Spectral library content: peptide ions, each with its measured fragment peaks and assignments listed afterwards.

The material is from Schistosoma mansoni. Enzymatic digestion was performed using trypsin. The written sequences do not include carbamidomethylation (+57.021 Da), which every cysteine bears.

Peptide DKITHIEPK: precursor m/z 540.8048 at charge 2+
84.045  101 <imm(E-18)>
84.081  673 <imm(K-17)>
86.097  360 <imm(L/I)>
101.071  60
101.108  57 <imm(K)>
102.055  48 <imm(E)>
110.071  296 <imm(H)>
120.081  44
129.102  1000 <y1-18>
130.086  107 <y1-17>
136.076  162
147.113  195 <y1>
149.024  80
173.128  30
175.119  223
187.144  38
197.165  27
209.092  146
215.138  36
223.155  120
226.118  260 <b2-18>
226.153  121 <y2-18>
227.102  30 <b2-17>
239.114  128
244.129  148 <b2>
244.165  498 <y2>
251.150  72
257.124  31
270.181  38
299.061  39
303.057  88
315.177  32
333.102  51
334.188  46 <internal ITH-18>
337.095  31
339.202  62 <b3-18>
352.198  228 <internal ITH>
354.213  72
355.197  193 <y3-18>
357.212  77 <b3>
361.182  44
367.208  57
371.239  28
373.210  43 <y3>
380.192  95 <internal HIE>
393.248  31
408.188  31
419.033  39
465.282  48 <internal ITHI>
481.240  199 <internal THIE>
486.299  31
594.323  112
599.116  54
601.109  180
603.111  100
623.354  67 <y5>
676.288  55
694.941  28
708.401  36 <b6>
723.356  96
724.398  185 <y6>
789.377  71
833.415  41
837.476  138 <y7>
P(correct): 99%

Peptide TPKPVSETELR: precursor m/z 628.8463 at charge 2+
101.071  37
102.056  13 <imm(E)>
110.072  17
119.049  11
127.051  74
127.087  27
129.102  253
130.086  12
136.076  420
145.061  46
147.113  17
154.061  36
155.045  14
155.082  18
169.061  13
169.134  17
171.113  86 <a2>
173.056  26
175.119  41 <y1>
187.072  33
193.097  16
197.057  15
197.129  14
199.108  45 <b2>
201.087  15
214.083  32
215.066  162
226.155  142
232.093  72
234.145  70
235.145  33
242.077  313
260.088  121
288.203  57 <y2>
302.099  35
309.193  15 <b3-18>
327.203  57 <b3>
344.193  31
345.178  44
360.118  14
362.204  43
373.136  48
377.146  65
402.274  14
405.140  121
423.151  14
433.240  76
518.293  20 <y4>
542.596  10
544.272  17
562.285  63
588.225  10
588.387  10
667.066  11
677.311  49
716.318  16
734.328  412
833.398  291
912.479  19 <y8-18>
930.489  1000 <y8>
996.467  138
1002.513  14
1058.587  105 <y9>
P(correct): 99%